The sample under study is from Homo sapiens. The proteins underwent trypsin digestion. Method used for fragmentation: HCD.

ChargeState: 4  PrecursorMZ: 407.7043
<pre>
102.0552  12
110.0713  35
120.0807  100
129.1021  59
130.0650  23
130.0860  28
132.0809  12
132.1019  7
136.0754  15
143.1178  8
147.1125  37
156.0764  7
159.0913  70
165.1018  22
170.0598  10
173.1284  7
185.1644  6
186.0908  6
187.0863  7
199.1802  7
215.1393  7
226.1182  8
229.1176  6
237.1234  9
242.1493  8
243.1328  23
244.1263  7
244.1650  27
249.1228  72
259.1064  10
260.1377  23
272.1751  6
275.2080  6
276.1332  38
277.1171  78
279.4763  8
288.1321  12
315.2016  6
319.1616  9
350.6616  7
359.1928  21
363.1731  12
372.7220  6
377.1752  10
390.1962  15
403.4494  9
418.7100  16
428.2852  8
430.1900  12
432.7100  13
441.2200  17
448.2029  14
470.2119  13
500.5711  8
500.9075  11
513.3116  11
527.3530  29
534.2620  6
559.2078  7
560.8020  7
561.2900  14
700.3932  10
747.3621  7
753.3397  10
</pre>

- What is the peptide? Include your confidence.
  KN[+0.9840]RGWTHWIEGDK [good, 85%]

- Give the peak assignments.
  y1 (147.1125); y3 (319.1616); y4 (448.2029); y5 (561.2900); y6 (747.3621); y12^3+ (500.5711); b2 (244.1263); b7^2+ (441.2200); b8^2+ (534.2620); y1-H2O (129.1021); y1-NH3 (130.0860); y4-H2O (430.1900); b2-H2O (226.1182); b7-NH3^2+ (432.7100); p-NH3^4+ (403.4494); imm(E) (102.0552); imm(H) (110.0713); imm(W) (159.0913); y12^3+ 13C (500.9075)